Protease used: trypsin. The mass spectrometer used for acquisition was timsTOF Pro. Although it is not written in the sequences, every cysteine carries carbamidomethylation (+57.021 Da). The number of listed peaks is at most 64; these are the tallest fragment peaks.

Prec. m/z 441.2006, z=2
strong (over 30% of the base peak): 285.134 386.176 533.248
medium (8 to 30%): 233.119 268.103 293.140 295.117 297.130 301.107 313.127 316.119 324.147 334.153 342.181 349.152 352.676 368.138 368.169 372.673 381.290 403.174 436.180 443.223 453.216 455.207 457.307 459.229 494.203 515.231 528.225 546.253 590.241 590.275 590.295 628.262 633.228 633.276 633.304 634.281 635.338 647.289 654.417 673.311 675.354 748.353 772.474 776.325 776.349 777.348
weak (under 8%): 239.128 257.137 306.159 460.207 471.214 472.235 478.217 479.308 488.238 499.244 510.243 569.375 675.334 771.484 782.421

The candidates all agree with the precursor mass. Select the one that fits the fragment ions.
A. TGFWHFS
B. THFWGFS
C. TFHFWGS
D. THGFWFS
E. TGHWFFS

C, which is TFHFWGS. Matched ions (b and y): 1 for A, 2 for B, 4 for C, 1 for D and 1 for E.

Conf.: fairly confident
Fragment annotation:
y3 349.152
b3-H2O 368.169
HFW internal 471.214
b4 533.248
y5 633.276
a6 748.353
b6 776.349